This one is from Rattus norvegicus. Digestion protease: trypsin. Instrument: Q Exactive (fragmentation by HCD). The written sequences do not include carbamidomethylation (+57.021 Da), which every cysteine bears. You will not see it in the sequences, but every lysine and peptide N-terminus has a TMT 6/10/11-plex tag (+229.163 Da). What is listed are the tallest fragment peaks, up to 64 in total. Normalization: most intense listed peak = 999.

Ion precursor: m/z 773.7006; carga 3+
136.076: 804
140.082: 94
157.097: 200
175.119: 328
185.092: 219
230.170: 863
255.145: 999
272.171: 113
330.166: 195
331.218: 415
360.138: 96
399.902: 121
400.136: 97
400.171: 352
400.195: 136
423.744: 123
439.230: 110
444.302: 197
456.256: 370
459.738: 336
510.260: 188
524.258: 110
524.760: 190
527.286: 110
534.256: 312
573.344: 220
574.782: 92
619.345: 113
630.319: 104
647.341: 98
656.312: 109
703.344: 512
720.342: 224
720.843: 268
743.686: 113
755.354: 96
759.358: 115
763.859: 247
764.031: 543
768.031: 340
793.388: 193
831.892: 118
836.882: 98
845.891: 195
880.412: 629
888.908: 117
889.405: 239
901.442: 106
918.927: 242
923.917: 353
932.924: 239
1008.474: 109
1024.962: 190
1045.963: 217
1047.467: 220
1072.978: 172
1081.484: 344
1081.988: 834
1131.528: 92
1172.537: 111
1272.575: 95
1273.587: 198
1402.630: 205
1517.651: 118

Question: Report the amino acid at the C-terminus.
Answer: That is arginine (R).

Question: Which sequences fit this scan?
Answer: SGCIRDETYQSYSSPSPR
ID confidence: secure

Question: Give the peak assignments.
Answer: 175.12 = y1 +R, 272.17 = y2 +P, 456.26 = y4 +PS, 630.32 = y6 +SS, 793.39 = y7 +Y, 880.41 = y8 +S, 1008.47 = y9 +Q, 1272.58 = y11 +TY, 836.88 = y14 2+ +RDE, 534.26 = b3 +SGC, 647.34 = b4 +I, 459.74 = b6 2+ +RD, 524.26 = b7 2+ +E, 574.78 = b8 2+ +T, 656.31 = b9 2+ +Y, 720.34 = b10 2+ +Q, 763.86 = b11 2+ +S, 888.91 = b13 2+ +YS, 1072.98 = b17 2+, 255.15 = y2-NH3, 439.23 = y4-NH3, 901.44 = b6-NH3, 1131.53 = b8-NH3, 755.35 = b11-NH3 2+, 923.92 = b14-NH3 2+, 619.35 = a4, 768.03 = precursor-NH3 3+, 157.10 = internal-SP-CO, 185.09 = internal-SP, 136.08 = imm. Y, 230.17 = tag ion, 720.84 = b10 2+ 13C, 889.41 = b13 2+ 13C